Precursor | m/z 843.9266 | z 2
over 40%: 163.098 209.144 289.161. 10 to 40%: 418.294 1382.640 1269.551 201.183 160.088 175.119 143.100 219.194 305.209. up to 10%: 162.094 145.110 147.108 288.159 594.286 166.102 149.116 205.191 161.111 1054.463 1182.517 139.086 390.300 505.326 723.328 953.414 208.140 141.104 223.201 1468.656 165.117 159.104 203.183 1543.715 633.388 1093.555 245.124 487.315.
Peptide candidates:
  [+304.2054]-LSQTTEEASSSSR: 99%
Modified residues: an iTRAQ 8-plex tag on the N-terminus
Chemical formula: C60[13C]7H115N20[15N]O29
Share of listed intensity explained: 25%
Bond coverage: 7 of 12
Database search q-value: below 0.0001
Neutral mass: 1685.839 Da
Order not fixed by the main ion series: T5-E6, A8-S12
Fragment assignments: 175.119 is y1, 245.124 is y2-NH3, 305.209 is whole tag, 390.300 is a1, 418.294 is b1, 487.315 is b2-H2O, 505.326 is b2, 594.286 is y6, 633.388 is b3, 723.328 is y7, 953.414 is y9, 1054.463 is y10, 1093.555 is b7, 1182.517 is y11, 1269.551 is y12

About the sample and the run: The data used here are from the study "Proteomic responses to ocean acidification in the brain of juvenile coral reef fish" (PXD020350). The analysed material came from Acanthochromis polyacanthus. Sample details: material: whole brain; time: juvenile, 5 weeks old; extract: protein, tryptic peptides, SCX fractionated; mixed channels: control and elevated CO2 (short-term, long-term, inter-generational) for sensitive and tolerant parental phenotypes. Digest: trypsin. The peptides were measured on Q Exactive HF.